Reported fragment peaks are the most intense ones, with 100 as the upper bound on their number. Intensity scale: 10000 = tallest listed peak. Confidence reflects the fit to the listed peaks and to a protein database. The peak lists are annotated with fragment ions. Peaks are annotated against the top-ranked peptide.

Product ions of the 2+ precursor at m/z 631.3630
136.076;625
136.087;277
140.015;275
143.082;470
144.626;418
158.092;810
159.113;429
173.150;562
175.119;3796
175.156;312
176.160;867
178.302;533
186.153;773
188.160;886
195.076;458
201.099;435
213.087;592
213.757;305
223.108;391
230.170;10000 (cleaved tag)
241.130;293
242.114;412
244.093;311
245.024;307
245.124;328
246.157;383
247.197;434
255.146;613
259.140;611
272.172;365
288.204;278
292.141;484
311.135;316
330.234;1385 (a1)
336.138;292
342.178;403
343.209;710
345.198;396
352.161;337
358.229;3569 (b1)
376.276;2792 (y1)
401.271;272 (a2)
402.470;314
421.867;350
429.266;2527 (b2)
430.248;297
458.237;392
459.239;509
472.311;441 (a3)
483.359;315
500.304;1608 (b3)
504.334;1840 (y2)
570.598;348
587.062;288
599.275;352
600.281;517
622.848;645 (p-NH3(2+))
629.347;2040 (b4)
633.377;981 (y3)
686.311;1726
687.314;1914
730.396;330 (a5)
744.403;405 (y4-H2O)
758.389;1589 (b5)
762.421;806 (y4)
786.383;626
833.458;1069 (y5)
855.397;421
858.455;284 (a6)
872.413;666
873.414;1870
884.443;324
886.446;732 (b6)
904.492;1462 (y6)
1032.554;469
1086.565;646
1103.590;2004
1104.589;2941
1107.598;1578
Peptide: [TMT6plex]-QAAEEQK[TMT6plex] (almost certain)
Modifications: a TMT 6/10/11-plex tag on the N-terminus and a TMT 6/10/11-plex tag on K7
Calculated mass: 1260.7080 Da
Precursor error: +2.8 ppm
Intensity explained: 47%
Backbone bonds with an ion: 6 of 6
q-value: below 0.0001
Protein: Cytochrome c oxidase assembly protein COX14 (Cox14, Q8BH51)
Position in protein: 46-52
Species: Mus musculus
Stretches of unproven order: none

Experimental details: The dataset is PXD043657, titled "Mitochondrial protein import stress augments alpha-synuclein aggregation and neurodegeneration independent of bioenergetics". The sample was sourced from Mus musculus. Mouse model of Parkinson disease expressing A53T alpha-synuclein was compared with the same model carrying a mild mitochondrial protein import clogger (Ant1 mutant). Detergent-insoluble fractions of spinal cord were analysed by TMT proteomics to find co-aggregating mitochondrial proteins. Sample details: material: spinal cord, Triton X-100 insoluble fraction; extract: 0.5% Triton X-100 insoluble fraction. The protease here was trypsin. The mass spectrometer was Orbitrap Fusion Lumos.